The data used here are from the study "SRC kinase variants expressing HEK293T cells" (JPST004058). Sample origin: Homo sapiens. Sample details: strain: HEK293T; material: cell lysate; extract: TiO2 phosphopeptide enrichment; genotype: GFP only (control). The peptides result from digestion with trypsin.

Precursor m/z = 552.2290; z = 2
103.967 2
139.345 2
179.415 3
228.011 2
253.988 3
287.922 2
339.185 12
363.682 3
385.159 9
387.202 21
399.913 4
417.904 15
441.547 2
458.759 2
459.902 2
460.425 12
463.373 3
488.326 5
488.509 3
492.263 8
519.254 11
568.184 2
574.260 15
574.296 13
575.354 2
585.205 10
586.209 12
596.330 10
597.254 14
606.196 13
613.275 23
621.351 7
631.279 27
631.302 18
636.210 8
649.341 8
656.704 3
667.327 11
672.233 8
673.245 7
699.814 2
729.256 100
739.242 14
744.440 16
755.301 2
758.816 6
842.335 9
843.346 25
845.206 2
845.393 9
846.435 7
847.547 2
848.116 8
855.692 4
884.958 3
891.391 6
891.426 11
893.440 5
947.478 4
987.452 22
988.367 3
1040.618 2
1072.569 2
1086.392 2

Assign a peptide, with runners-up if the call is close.
* GGFLGSS(+79.97)QDR (98%)

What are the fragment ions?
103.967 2 ?
139.345 2 ?
179.415 3 ?
228.011 2 ?
253.988 3 ?
287.922 2 ?
339.185 12 ?
363.682 3 ?
385.159 9 ?
387.202 21 ?
399.913 4 ?
417.904 15 ?
441.547 2 ?
458.759 2 ?
459.902 2 ?
460.425 12 ?
463.373 3 ?
488.326 5 ?
488.509 3 ?
492.263 8 ?
519.254 11 b6
568.184 2 ?
574.260 15 y5-H3PO4
574.296 13 ?
575.354 2 ?
585.205 10 y4
586.209 12 ?
596.330 10 ?
597.254 14 ?
606.196 13 ?
613.275 23 ?
621.351 7 ?
631.279 27 y6-H3PO4
631.302 18 ?
636.210 8 ?
649.341 8 ?
656.704 3 ?
667.327 11 ?
672.233 8 y5
673.245 7 ?
699.814 2 ?
729.256 100 y6
739.242 14 ?
744.440 16 ?
755.301 2 ?
758.816 6 ?
842.335 9 y7
843.346 25 ?
845.206 2 ?
845.393 9 ?
846.435 7 ?
847.547 2 ?
848.116 8 ?
855.692 4 ?
884.958 3 ?
891.391 6 ?
891.426 11 y8-H3PO4
893.440 5 ?
947.478 4 ?
987.452 22 ?
988.367 3 ?
1040.618 2 ?
1072.569 2 ?
1086.392 2 ?

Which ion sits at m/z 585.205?
Ion y4 is the peak at m/z 585.205: the last 4 residues (SQDR), charge 1+.

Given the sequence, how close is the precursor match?
theoretical_mz=552.2295; error=-0.9 ppm.

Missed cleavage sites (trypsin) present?
Count: 0.

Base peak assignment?
Peak m/z 729.256 -> y6: the last 6 residues (GSSQDR), charge 1+.